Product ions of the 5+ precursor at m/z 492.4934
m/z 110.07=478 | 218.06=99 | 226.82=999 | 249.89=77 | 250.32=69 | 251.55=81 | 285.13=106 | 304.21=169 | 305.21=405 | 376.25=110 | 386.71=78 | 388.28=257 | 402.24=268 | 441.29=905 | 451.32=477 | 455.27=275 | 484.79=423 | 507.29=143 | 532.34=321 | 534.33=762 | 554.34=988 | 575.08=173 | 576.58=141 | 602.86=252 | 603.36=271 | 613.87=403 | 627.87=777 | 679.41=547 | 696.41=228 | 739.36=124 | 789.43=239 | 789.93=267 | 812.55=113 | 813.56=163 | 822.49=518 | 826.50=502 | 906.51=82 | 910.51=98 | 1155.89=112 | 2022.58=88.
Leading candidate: (+304.21)-SGK(+304.21)PEFHVVFDRK(+304.21) [firm]
Mods: a TMTpro tag on the N-terminus, a TMTpro tag on K3 and a TMTpro tag on K13; Elemental formula: C95[13C]21H183N23[15N]6O28; Monoisotopic mass: 2457.4314 Da; Precursor mass error: -0.3 ppm; Matched intensity: 54%; Cleavages seen: 7 of 12; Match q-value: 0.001; Organism: Bdellovibrio bacteriovorus; Order not fixed by the main ion series: S1-K3, P4-E5, V9-D11
Interpreted peaks:
mz,ion
110.07,imm. H
285.13,FH internal
304.21,y_2^2+
305.21,tag ion
402.24,y_7^3+
441.29,b_3^2+
451.32,y_1
484.79,y_5^2+
534.33,y_6^2+
554.34,b_5^2+
602.86,y_7^2+
603.36,y_7^2+ M+1
627.87,b_6^2+
789.43,y_10^2+
789.93,y_10^2+ M+1

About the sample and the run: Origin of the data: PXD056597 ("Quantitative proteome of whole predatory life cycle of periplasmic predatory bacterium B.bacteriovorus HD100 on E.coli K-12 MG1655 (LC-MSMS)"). The biological material was derived from Bdellovibrio bacteriovorus HD100. Sample conditions: strain: HD100 and K-12 MG1655; material: cell pellet; genotype: wild type; medium: Ca/HEPES buffer. Protein digestion was performed with trypsin. The data come from Orbitrap Fusion Lumos.